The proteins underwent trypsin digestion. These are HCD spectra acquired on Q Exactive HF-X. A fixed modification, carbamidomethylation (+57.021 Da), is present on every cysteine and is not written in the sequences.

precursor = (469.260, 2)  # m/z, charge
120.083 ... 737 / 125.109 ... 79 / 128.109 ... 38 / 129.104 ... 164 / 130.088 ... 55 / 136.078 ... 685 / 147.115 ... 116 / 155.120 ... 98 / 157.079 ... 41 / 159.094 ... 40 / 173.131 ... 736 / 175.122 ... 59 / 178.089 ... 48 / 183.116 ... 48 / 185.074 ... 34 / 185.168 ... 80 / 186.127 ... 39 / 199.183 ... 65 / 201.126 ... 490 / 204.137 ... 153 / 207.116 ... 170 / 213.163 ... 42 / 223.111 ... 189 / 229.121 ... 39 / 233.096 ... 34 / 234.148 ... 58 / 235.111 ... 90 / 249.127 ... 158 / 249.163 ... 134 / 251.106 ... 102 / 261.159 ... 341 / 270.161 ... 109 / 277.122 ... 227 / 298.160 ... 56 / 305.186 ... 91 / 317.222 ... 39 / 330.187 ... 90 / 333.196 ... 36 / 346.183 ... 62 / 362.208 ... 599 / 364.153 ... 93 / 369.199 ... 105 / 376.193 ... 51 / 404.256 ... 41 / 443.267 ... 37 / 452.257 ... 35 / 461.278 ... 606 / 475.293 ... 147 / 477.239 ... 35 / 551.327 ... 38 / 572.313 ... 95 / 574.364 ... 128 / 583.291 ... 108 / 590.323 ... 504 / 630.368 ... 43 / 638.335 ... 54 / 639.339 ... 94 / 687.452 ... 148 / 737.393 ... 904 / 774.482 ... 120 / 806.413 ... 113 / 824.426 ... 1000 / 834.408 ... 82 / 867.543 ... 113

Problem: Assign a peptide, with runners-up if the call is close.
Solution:
  LSFEVTGGK | almost certain

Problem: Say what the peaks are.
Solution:
147.115: y1
204.137: y2
261.159: y3
362.208: y4
461.278: y5
590.323: y6
737.393: y7
369.199: y7++
824.426: y8
201.126: b2
477.239: b4
129.104: y1-H2O
130.088: y1-NH3
186.127: y2-H2O
443.267: y5-H2O
572.313: y6-H2O
806.413: y8-H2O
183.116: b2-H2O
330.187: b3-H2O
173.131: a2
207.116: internal SF-CO
229.121: internal EV
235.111: internal SF
249.127: internal FE-CO
277.122: internal FE
364.153: internal SFE
376.193: internal FEV
120.083: imm. F
Likely interfering peptide: YSLVAVASK/2 at m/z 469.28, with y2 234.148, b2 251.106, y3 305.186, y4 404.256, y5 475.293, y6 574.364, y7 687.452, y8 774.482